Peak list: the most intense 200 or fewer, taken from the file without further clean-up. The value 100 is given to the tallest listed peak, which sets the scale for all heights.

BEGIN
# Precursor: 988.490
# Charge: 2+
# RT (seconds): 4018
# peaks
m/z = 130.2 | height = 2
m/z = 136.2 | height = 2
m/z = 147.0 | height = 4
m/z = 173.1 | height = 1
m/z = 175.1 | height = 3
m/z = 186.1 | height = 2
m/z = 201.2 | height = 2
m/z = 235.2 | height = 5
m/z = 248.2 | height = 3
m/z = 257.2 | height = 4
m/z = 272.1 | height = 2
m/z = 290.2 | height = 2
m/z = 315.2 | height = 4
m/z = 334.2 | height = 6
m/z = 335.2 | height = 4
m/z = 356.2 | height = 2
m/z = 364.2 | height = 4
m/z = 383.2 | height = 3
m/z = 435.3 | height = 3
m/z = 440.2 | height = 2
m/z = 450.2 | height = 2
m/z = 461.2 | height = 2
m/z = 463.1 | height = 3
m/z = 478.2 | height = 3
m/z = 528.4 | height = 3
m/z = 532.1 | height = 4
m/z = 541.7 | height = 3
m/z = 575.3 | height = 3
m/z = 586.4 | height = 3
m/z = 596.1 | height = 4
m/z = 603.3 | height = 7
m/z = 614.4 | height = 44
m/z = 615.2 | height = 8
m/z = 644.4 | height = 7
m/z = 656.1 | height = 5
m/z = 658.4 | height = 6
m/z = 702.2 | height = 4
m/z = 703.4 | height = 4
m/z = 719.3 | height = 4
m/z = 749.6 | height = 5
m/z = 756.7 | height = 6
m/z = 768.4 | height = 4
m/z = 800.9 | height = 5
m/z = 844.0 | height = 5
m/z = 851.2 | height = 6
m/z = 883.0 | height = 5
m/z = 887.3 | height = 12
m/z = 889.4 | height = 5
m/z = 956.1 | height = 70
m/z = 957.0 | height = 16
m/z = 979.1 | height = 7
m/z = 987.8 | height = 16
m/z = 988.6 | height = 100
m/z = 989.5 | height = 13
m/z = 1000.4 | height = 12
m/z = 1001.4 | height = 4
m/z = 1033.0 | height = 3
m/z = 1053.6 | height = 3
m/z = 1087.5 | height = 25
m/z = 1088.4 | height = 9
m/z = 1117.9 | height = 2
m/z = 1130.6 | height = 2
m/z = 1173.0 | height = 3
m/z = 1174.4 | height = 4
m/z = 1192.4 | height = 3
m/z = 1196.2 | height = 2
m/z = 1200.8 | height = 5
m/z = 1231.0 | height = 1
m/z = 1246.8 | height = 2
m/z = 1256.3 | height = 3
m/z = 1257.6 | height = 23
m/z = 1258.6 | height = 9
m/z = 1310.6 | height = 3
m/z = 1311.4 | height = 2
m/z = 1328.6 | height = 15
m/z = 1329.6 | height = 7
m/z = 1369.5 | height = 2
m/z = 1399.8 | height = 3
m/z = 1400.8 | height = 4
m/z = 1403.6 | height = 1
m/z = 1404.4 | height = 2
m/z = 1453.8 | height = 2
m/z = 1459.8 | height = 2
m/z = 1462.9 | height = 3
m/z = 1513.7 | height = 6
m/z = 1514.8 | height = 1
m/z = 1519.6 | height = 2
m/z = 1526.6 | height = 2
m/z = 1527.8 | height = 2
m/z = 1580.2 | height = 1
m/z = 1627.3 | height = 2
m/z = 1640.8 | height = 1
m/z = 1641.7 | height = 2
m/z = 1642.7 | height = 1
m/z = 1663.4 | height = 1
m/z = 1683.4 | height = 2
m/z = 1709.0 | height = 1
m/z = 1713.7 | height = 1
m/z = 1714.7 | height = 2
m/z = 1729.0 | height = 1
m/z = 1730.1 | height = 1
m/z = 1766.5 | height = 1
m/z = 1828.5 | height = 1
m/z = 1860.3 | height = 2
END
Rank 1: VYAENAAGLSLASDPSPSAR
ID confidence: 0.99
PTMs: none; Molecular formula: C84H134N24O31; Calculated mass: 1974.9647 Da; Explained intensity: 36%; Precursor neutral mass: 1974.965 Da; Order not fixed by the main ion series: V1-A3, G8-L9, A12-D14, S16-A19
Identified fragments: 175.1 is y1 | 614.4 is y6 | 887.3 is y9 | 1000.4 is y10 | 1087.5 is y11 | 1257.6 is y13 | 1328.6 is y14 | 1399.8 is y15 | 1513.7 is y16 | 334.2 is b3 | 463.1 is b4 | 719.3 is b7 | 889.4 is b9 | 1459.8 is b15 | 315.2 is y3-H2O | 1310.6 is y14-H2O | 702.2 is b7-NH3 | 235.2 is a2 | 435.3 is a4 | 979.1 is p-H2O^2 | 136.2 is immonium Y | 615.2 is y6 iso1 | 1001.4 is y10 iso1 | 1088.4 is y11 iso1 | 1258.6 is y13 iso1 | 1311.4 is y14-H2O iso1 | 1329.6 is y14 iso1 | 1514.8 is y16 iso1

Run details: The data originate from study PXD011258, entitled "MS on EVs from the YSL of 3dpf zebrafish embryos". Taxonomy: Danio rerio. Experimental condition: material: extracellular vesicles. Peptides were generated by digestion with trypsin. Fragmentation by HCD; spectra measured on LTQ Orbitrap. Low-resolution MS/MS; allow 0.5 m/z on fragment masses.